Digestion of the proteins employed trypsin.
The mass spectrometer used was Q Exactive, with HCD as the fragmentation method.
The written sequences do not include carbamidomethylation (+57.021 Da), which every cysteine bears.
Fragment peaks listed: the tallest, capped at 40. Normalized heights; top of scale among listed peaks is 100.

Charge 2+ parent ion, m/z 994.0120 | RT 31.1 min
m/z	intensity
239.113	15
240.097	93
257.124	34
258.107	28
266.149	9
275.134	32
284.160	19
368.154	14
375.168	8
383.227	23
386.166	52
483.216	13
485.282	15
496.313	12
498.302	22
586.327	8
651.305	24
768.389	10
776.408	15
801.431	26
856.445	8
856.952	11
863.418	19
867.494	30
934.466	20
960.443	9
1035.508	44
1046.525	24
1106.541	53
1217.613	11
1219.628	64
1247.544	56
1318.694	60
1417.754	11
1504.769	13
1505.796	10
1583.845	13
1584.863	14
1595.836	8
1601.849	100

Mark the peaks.
239.11 → int HT
240.10 → b2-H2O
257.12 → int QQ
258.11 → b2
266.15 → int PSV-H2O
284.16 → int PSV
368.15 → b3-H2O
383.23 → int PSVV
386.17 → b3
483.22 → b4
496.31 → int PSVVL
498.30 → y4
651.31 → b6-H2O
768.39 → b7
801.43 → y15++
856.45 → y16-H2O++
856.95 → y16-NH3++
863.42 → y7
934.47 → y8
1035.51 → y9
1106.54 → y10
1219.63 → y11
1318.69 → y12
1417.75 → y13
1583.85 → y15-H2O
1601.85 → y15

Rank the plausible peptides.
[Acetyl]-SQQPSVVLATASYDHTIK - 99%

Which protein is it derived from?
Target of rapamycin complex subunit LST8 (LOC104218311, A0A1U7VYJ0, Nicotiana sylvestris), residues 2 to 19 (shared; other genes: 1).

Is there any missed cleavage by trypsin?
None present.